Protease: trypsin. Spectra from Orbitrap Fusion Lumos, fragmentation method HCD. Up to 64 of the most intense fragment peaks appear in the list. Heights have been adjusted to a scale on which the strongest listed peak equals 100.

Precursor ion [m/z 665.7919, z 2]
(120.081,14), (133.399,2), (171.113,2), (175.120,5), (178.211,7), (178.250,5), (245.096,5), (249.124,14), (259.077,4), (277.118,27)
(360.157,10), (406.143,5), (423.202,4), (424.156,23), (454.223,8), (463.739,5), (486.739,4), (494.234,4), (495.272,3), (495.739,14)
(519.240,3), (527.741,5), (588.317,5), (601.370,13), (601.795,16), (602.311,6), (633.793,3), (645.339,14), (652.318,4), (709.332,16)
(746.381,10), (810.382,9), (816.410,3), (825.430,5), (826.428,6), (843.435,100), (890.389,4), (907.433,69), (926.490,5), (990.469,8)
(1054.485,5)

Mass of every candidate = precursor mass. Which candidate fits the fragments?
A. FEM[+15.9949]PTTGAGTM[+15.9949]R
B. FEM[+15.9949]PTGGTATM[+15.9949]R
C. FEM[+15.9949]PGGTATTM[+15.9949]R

Choose B, FEM[+15.9949]PTGGTATM[+15.9949]R. Tally of matched b and y ions: 10 for A, 12 for B and 9 for C.

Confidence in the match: very high, 99%
Peak annotations:
y1 175.120
y3 423.202
y4 494.234
y6 652.318
y7 709.332
y8 810.382
y9 907.433
y9(2+) 454.223
y10 1054.485
y10(2+) 527.741
b2 277.118
b3 424.156
y6-CH4SO 588.317
y7-CH4SO 645.339
y8-CH4SO 746.381
y9-CH4SO 843.435
y10-CH4SO 990.469
y10-CH4SO(2+) 495.739
b3-CH4SO 360.157
b3-H2O 406.143
b9-H2O 890.389
a2 249.124
parent-CH4SO(2+) 633.793
M[+15.9949]P internal 245.096
imm F 120.081